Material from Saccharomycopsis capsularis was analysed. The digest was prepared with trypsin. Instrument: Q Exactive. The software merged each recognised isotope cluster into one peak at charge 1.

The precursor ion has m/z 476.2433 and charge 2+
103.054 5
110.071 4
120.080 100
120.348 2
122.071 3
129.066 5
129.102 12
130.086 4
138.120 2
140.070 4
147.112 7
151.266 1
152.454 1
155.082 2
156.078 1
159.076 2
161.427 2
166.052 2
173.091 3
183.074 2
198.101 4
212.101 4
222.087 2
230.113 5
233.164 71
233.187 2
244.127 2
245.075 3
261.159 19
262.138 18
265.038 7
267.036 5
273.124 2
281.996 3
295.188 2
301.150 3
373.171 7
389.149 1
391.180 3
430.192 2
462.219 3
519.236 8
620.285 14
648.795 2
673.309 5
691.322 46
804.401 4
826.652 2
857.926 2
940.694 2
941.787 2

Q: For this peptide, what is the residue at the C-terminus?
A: It is lysine (K).

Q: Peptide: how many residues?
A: The peptide is 9 residues long.

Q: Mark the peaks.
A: 147.11 y1 +K; 262.14 y2 +D; 391.18 y3 +E; 462.22 y4 +A; 519.24 y5 +G; 620.29 y6 +T; 691.32 y7 +A; 804.40 y8 +L; 261.16 b2 +FL; 129.10 y1-H2O; 130.09 y1-NH3; 244.13 y2-H2O; 373.17 y3-H2O; 673.31 y7-H2O; 233.16 a2; 129.07 internal-GA; 155.08 internal-AT-H2O; 159.08 internal-TG; 173.09 internal-AT; 212.10 internal-ATG-H2O; 230.11 internal-ATG; 245.08 internal-ED; 301.15 internal-ATGA; 120.08 Imm-F

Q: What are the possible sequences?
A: FLATGAEDK
Certainty: 0.99

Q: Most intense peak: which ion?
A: The signal at m/z 120.080 corresponds to Imm-F, namely the immonium ion of phenylalanine.

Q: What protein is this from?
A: Transcriptional repressor Tup1 N-terminal domain-containing protein (DASC09_053120, A0AAV5QUB2, Saccharomycopsis crataegensis), residues 462 to 470.